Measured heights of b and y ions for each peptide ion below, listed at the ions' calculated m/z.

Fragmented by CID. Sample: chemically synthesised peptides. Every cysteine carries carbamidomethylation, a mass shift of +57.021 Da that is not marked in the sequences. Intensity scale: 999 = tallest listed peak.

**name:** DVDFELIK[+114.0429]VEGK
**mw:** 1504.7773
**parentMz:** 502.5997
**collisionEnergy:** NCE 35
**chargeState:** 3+
#m/z,Height,ion
204.134,30,y2
215.103,110,b2
330.130,10,b3
333.177,20,y3
337.695,90,y5^2
394.237,40,y6^2
432.245,50,y4
450.779,30,y7^2
477.198,30,b4
515.301,20,y8^2
537.777,20,b8^2
588.835,110,y9^2
606.241,10,b5
646.348,999,y10^2
651.832,20,b10^2
674.383,40,y5
695.882,30,y11^2
719.325,20,b6
787.467,20,y6
832.409,20,b7
$$$$

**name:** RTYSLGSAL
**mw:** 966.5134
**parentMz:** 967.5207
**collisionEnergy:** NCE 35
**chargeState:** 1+
#m/z,Height,ion
421.219,80,b3
460.277,30,y5
508.251,130,b4
547.309,20,y6
621.336,160,b5
678.357,220,b6
765.389,320,b7
811.420,100,y8
836.426,999,b8
$$$$

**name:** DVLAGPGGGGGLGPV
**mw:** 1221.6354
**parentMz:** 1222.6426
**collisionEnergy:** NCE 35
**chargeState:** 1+
#m/z,Height,ion
499.287,10,y6
553.298,40,b6
556.309,30,y7
610.320,20,b7
613.330,40,y8
667.341,20,b8
670.352,20,y9
724.362,60,b9
767.405,529,y10
781.384,60,b10
824.426,999,y11
838.405,110,b11
895.463,500,y12
951.489,719,b12
1008.547,929,y13
1105.564,50,b14
1107.616,20,y14
$$$$

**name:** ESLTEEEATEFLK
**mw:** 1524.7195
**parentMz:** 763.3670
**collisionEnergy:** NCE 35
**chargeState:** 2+
#m/z,Height,ion
260.197,60,y2
330.166,40,b3
407.265,270,y3
431.214,60,b4
536.308,350,y4
560.256,90,b5
598.788,170,y10^2
637.356,470,y5
655.330,220,y11^2
689.299,80,b6
698.846,20,y12^2
708.393,519,y6
818.341,50,b7
837.435,539,y7
889.379,100,b8
966.478,999,y8
990.426,80,b9
1095.520,559,y9
1119.469,100,b10
1196.568,450,y10
1266.537,60,b11
1309.652,60,y11
1379.621,120,b12
$$$$

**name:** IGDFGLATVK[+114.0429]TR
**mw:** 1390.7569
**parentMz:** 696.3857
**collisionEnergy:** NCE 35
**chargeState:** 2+
#m/z,Height,ion
276.167,100,y2
286.140,100,b3
433.208,60,b4
451.775,10,y7^2
480.285,20,y8^2
490.230,170,b5
518.305,549,y3
553.819,180,y9^2
558.806,70,b10^2
603.314,310,b6
609.330,40,b11^2
611.333,110,y10^2
617.373,450,y4
639.844,310,y11^2
674.351,320,b7
718.421,759,y5
775.398,70,b8
789.458,999,y6
874.467,90,b9
902.542,190,y7
959.563,370,y8
1106.632,60,y9
1116.605,100,b10
1217.652,40,b11
1221.659,10,y10
$$$$

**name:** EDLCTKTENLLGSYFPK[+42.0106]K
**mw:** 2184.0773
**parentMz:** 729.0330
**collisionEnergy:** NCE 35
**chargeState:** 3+
#m/z,Height,ion
317.218,40,y2
358.161,20,b3
414.271,370,y3
434.732,30,y7^2
491.274,70,y8^2
518.192,30,b4
546.237,40,b9^2
547.816,60,y9^2
561.340,490,y4
602.779,400,b10^2
604.837,80,y10^2
619.239,40,b5
659.321,410,b11^2
669.359,60,y11^2
687.832,160,b12^2
719.882,290,y12^2
724.403,20,y5
747.334,30,b6
783.930,20,y13^2
811.435,220,y6
812.880,230,b14^2
834.454,70,y14^2
868.456,999,y7
886.414,240,b15^2
914.469,70,y15^2
934.940,10,b16^2
977.424,10,b8
981.540,150,y8
1019.993,609,b17^2
1028.525,20,y17^2
1091.467,30,b9
1204.551,50,b10
1317.635,30,b11
$$$$